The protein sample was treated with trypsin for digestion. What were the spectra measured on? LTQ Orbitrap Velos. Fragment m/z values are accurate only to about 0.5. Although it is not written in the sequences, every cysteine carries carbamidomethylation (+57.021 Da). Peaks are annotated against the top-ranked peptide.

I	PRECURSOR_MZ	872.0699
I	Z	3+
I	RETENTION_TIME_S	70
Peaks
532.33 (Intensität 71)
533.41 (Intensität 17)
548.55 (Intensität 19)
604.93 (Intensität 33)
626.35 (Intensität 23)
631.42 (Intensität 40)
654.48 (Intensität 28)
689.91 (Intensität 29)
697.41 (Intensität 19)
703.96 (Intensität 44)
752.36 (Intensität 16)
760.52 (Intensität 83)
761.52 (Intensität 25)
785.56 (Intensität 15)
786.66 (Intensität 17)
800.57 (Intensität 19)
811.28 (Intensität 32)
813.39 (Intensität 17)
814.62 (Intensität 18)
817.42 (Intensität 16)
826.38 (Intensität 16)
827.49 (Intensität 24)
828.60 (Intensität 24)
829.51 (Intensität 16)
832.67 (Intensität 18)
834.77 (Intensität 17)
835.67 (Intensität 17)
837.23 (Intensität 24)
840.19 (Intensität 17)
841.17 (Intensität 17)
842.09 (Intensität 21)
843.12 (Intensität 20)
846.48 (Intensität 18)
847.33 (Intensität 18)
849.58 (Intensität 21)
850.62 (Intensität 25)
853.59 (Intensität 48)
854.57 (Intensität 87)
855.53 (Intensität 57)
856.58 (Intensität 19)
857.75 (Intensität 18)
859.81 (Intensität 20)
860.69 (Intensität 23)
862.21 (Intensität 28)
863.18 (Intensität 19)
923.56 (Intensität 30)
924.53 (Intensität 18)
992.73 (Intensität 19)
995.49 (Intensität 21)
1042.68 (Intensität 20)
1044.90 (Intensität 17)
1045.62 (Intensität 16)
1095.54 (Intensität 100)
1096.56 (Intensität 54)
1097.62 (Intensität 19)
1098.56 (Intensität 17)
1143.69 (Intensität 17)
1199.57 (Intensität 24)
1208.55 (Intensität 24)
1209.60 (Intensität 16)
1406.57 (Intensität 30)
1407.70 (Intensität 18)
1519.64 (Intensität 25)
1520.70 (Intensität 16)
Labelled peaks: y6 = 532.33, y7 +V = 631.42, y9 +YE = 923.56, y11 +N[Deamidated]G = 1095.54, y11(2+) = 548.55, y12 +I = 1208.55, y12(2+) = 604.93, y15(2+) +DM[Oxidation]V = 785.56, y20(2+) = 1044.90, b7 = 626.35, b8 +A = 697.41, b9 +N = 811.28, b11 +AY = 1045.62, b14 +DM[Oxidation]V = 1406.57, b14(2+) = 703.96, b15 +I = 1519.64, b17(2+) +N[Deamidated]G = 846.48, b19(2+) +YE = 992.73, y13(2+) or b13(2+) = 654.48, y8 or b15(2+) = 760.52, y6 isotope = 533.41, y9 isotope = 924.53, y11 isotope = 1096.56, y12 isotope = 1209.60, b14 isotope = 1407.70, b15 isotope = 1520.70
Candidates:
* TAPEGAVANAYDM[Oxidation]VIN[Deamidated]GYEVGGGSVR - more likely than not